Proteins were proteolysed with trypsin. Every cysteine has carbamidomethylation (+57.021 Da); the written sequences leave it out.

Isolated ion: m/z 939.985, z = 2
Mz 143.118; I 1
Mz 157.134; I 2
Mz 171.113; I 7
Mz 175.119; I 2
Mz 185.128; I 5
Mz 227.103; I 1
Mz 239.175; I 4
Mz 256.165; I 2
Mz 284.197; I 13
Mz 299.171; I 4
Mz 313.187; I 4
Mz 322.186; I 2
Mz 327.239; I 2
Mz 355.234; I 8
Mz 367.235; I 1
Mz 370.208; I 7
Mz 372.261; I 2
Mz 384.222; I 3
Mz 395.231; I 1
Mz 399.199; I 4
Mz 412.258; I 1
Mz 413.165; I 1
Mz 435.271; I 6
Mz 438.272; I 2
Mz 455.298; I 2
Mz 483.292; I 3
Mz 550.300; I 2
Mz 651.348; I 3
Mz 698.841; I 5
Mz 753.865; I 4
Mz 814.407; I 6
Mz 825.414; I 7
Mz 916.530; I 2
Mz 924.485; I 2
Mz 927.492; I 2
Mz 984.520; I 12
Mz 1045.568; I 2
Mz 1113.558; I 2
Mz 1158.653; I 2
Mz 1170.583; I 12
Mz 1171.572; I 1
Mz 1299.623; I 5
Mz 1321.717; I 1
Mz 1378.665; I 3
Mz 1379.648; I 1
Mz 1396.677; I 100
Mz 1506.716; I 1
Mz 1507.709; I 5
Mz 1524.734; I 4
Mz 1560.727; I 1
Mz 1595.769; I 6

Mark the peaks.
y1 (175.119) | y2 (322.186) | y3 (435.271) | y4 (550.300) | y5 (651.348) | y6 (814.407) | y7 (927.492) | y8 (984.520) | y9 (1113.558) | y10 (1170.583) | y11 (1299.623) | y12 (1396.677) | y12++ (698.841) | y13 (1524.734) | y14 (1595.769) | b2 (171.113) | b3 (284.197) | b4 (355.234) | b5 (483.292) | y12-H2O (1378.665) | y12-NH3 (1379.648) | y13-H2O (1506.716) | y13-NH3 (1507.709) | y13-H2O++ (753.865) | a2 (143.118) | a4 (327.239) | a5 (455.298) | int. AI-CO (157.134) | int. AI (185.128) | int. PE (227.103) | int. AIA (256.165) | int. IAQ (313.187) | int. AIAQ (384.222) | int. PEGE (413.165)

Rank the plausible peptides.
VAIAQPEGEGLYTDIFR (confidence 0.99)

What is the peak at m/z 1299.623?
The ion y11 accounts for m/z 1299.623: the last 11 residues (EGEGLYTDIFR), charge 1+.

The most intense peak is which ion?
The peak at m/z 1396.677 is the ion y12, which here means the last 12 residues (PEGEGLYTDIFR), charge 1+.

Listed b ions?
b2, b3, b4 and b5.